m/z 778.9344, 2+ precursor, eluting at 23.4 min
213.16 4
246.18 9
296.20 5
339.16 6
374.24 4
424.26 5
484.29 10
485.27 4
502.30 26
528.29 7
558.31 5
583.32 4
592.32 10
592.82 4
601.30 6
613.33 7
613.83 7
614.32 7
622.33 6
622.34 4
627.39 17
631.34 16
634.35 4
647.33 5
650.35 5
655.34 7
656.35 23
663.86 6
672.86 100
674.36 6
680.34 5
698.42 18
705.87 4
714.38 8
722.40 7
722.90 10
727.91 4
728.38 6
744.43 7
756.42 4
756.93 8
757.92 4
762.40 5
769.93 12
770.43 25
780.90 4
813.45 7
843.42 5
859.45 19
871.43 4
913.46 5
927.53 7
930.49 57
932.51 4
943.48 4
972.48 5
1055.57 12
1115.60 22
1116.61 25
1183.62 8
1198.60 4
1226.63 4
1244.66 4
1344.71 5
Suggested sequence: LVTQK[Carbamidomethyl]ADLEQQVK, fairly confident
Modified residues: carbamidomethylation on K5 | Precursor mass error: -1.7 ppm | Intensity explained: 79% | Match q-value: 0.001 | Precursor neutral mass: 1555.854 Da
Identified fragments:
213.16 4 b2
246.18 9 y2
296.20 5 b3-H2O
339.16 6 ?
374.24 4 y3
424.26 5 b4-H2O
484.29 10 y4-H2O
485.27 4 y4-NH3
502.30 26 y4
528.29 7 b9^2
558.31 5 y9^2
583.32 4 b10-H2O^2
592.32 10 b10^2
592.82 4 ?
601.30 6 ?
613.33 7 y5-H2O
613.83 7 y10-NH3^2
614.32 7 y5-NH3
622.33 6 ?
622.34 4 y10^2
627.39 17 b5
631.34 16 y5
634.35 4 ?
647.33 5 ?
650.35 5 ?
655.34 7 ?
656.35 23 b11^2
663.86 6 y11-H2O^2
672.86 100 y11^2
674.36 6 ?
680.34 5 ?
698.42 18 b6
705.87 4 ?
714.38 8 ?
722.40 7 y12^2
722.90 10 y12^2 isotope
727.91 4 ?
728.38 6 ?
744.43 7 y6
756.42 4 ?
756.93 8 ?
757.92 4 ?
762.40 5 ?
769.93 12 precursor-H2O^2
770.43 25 precursor-NH3^2
780.90 4 ?
813.45 7 b7
843.42 5 ?
859.45 19 y7
871.43 4 ?
913.46 5 y8-NH3
927.53 7 ?
930.49 57 y8
932.51 4 ?
943.48 4 ?
972.48 5 ?
1055.57 12 b9
1115.60 22 y9
1116.61 25 y9 isotope
1183.62 8 b10
1198.60 4 ?
1226.63 4 y10-NH3
1244.66 4 ?
1344.71 5 y11

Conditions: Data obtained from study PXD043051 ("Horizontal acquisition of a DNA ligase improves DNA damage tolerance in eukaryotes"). The sample was prepared from Adineta vaga. Sample conditions: material: whole animal soluble protein extract. Proteins were subjected to digestion with trypsin. Recorded on timsTOF Pro.